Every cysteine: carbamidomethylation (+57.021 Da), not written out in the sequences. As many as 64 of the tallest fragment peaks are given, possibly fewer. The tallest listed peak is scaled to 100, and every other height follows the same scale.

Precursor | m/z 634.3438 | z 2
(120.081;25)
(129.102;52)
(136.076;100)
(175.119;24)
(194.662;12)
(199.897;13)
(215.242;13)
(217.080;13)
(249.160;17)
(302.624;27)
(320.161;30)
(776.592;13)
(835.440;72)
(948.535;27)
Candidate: GVYLGSQAFVAR (0.90)
Mods: none; Formula: C58H90N16O16; Monoisotopic mass: 1266.6721 Da; Source protein: Uncharacterized protein (ASPBRDRAFT_131528, A0A1L9UCP6); Taxon: Aspergillus brasiliensis; Measured neutral mass: 1266.673 Da
Peak identities:
136.076: imm Y
835.440: y8
129.102: a2
320.161: b3
948.535: y9
120.081: imm F
175.119: y1

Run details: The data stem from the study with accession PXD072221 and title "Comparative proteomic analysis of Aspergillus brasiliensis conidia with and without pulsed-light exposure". Species of origin: Aspergillus brasiliensis CBS 101740. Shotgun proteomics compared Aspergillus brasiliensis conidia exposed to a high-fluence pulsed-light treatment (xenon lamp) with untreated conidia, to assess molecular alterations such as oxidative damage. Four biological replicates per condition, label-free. Sample details: strain: CBS 101740; material: conidia; treatment: pulsed light; dose: 1.24 J/cm2. Proteins were proteolysed with trypsin. The peptides were measured on Q Exactive HF.